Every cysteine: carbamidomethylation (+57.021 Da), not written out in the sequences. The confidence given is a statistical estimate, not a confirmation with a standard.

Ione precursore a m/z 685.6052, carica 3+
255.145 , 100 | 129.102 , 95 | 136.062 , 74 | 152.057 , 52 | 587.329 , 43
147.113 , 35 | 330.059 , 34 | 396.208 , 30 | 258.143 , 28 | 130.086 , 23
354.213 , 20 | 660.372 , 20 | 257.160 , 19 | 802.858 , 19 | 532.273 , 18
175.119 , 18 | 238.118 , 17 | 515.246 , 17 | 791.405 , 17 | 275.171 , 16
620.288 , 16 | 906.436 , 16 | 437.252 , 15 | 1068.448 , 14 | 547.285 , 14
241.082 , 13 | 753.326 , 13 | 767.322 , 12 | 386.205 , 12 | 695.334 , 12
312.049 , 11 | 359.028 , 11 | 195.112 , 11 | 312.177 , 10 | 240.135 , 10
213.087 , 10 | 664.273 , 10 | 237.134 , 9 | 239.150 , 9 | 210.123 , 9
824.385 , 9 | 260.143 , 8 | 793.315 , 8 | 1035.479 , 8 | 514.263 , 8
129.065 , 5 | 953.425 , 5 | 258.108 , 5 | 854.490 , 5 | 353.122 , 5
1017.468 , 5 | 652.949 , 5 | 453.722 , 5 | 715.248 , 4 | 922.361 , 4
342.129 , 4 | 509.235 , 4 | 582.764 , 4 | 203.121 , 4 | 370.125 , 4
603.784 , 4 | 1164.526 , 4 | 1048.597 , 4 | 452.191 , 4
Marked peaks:
147.113 y1 +K
275.171 y2 +Q
532.273 y4 +QE
660.372 y5 +K
791.405 y6 +M
396.208 y6++
906.436 y7 +D
453.722 y7++
1035.479 y8 +E
1164.526 y9 +E
582.764 y9++
353.122 b3 +S(ph)GK
452.191 b4 +V
129.102 y1-H2O
130.086 y1-NH3
257.160 y2-H2O
258.143 y2-NH3
386.205 y3-H2O
514.263 y4-H2O
515.246 y4-NH3
1017.468 y8-H2O
509.235 y8-H2O++
753.326 y12-H3PO4++
802.858 y13-H3PO4++
255.145 b3-H3PO4
354.213 b4-H3PO4
664.273 b6-H3PO4
793.315 b7-H3PO4
922.361 b8-H3PO4
652.949 precursor-H3PO4+++
258.108 QE internal
260.143 MK internal
What it could be:
- S(ph)GKVT(ph)EEEEDMKQEQK, very high, 99%
Elemental formula: C76H129N21O39P2S | Calculated monoisotopic mass: 2053.7952 Da | Error: -0.7 ppm | Cleavages seen: 10 of 15 | Species: Mus musculus | Order not shown by the fragments: S1-K3, T5-E7, Q13-E14

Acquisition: Organism: Mus musculus. Recorded for this sample: extract: phosphopeptides (titanium dioxide enrichment). Proteins were subjected to digestion with trypsin. Spectra were acquired on Q Exactive.